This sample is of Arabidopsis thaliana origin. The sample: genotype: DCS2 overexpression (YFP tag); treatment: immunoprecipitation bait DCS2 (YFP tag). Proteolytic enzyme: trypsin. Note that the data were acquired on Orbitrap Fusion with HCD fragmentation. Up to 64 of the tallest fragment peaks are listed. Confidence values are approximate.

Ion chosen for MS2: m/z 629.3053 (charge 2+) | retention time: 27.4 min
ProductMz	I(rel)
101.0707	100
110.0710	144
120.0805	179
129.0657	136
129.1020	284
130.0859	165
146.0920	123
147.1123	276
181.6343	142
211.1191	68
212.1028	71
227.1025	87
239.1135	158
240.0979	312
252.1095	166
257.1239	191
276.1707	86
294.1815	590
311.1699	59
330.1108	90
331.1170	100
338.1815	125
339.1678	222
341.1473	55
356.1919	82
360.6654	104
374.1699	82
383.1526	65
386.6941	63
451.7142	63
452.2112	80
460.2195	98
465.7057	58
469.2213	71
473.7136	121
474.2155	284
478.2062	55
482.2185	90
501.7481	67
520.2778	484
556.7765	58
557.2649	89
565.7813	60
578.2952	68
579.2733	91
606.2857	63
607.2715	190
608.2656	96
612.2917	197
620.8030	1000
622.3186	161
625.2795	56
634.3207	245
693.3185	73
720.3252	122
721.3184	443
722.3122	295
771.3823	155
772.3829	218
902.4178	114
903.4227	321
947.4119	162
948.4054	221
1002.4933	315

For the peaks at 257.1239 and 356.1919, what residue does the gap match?
They sit 99.0680 apart, and that matches valine (V) (residue mass 99.0684).

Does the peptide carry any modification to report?
No.

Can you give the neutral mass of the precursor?
Multiplying (m/z − 1.00728) by 2 gives a neutral mass of 1256.596 Da.

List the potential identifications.
QQVMHNPEFK
ID confidence: confident, 99%
Runners-up: nothing close

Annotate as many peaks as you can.
620.8030	precursor-NH3^2
294.1815	y(2)
520.2778	y(4)
721.3184	b(6)-NH3
240.0979	b(2)-NH3
129.1020	y(1)-H2O
147.1123	y(1)
634.3207	y(5)
339.1678	b(3)-NH3
257.1239	b(2)
607.2715	b(5)-NH3
120.0805	Imm-F
252.1095	internal HN
130.0859	y(1)-NH3
947.4119	b(8)-NH3
239.1135	b(2)-H2O
771.3823	y(6)
110.0710	Imm-H
338.1815	b(3)-H2O
720.3252	b(6)-H2O
473.7136	b(8)-H2O^2
902.4178	y(7)
360.6654	b(6)-H2O^2
101.0707	a(1)
482.2185	internal VMHN
227.1025	internal PE
276.1707	y(2)-H2O
374.1699	internal PEF
356.1919	b(3)
212.1028	internal NP
469.2213	b(4)-H2O
383.1526	internal MHN
606.2857	b(5)-H2O
451.7142	y(7)^2
478.2062	internal HNPE
341.1473	internal NPE